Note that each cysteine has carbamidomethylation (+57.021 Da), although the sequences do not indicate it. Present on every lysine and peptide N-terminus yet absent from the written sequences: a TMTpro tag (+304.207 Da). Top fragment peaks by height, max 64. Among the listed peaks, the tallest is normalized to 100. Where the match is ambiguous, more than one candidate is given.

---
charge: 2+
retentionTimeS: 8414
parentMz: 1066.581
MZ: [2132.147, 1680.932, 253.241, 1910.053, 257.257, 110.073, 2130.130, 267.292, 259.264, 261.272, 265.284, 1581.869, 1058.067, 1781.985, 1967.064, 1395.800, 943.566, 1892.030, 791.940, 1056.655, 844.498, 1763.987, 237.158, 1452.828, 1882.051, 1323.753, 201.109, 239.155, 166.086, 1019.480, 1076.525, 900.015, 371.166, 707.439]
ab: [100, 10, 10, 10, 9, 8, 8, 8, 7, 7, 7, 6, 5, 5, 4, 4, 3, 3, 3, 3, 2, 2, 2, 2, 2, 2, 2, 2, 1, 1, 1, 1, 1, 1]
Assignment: VVGFHVLGPNAGEVTQGF
Certainty: very strong, 99%
Other contenders: -
Calculated monoisotopic mass: 2131.1387 Da | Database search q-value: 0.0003 | Neutral mass: 2131.147 Da | Order taken from the database: V1-F4, P9-A11
Fragment ions: 2132.147 [prec], 1680.932 [b14], 1910.053 [b16], 110.073 [Imm-H], 1581.869 [b13], 1058.067 [prec-NH3++], 1781.985 [b15], 1967.064 [b17], 1395.800 [b11], 943.566 [b6], 1892.030 [b16-H2O], 1056.655 [b7], 844.498 [b5], 1763.987 [b15-H2O], 1452.828 [b12], 1882.051 [a16], 166.086 [y1], 1019.480 [y10], 707.439 [b4]

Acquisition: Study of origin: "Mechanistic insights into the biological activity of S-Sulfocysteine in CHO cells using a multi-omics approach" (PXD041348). Source organism: Cricetulus griseus. Conditions of this sample: run type: fraction series; strain: CHO-K1 GS; material: cells; extract: tryptic peptides, high pH reversed-phase fraction; fraction: fraction 3. Proteolytic enzyme: trypsin. Mass spectrometer used: timsTOF Pro.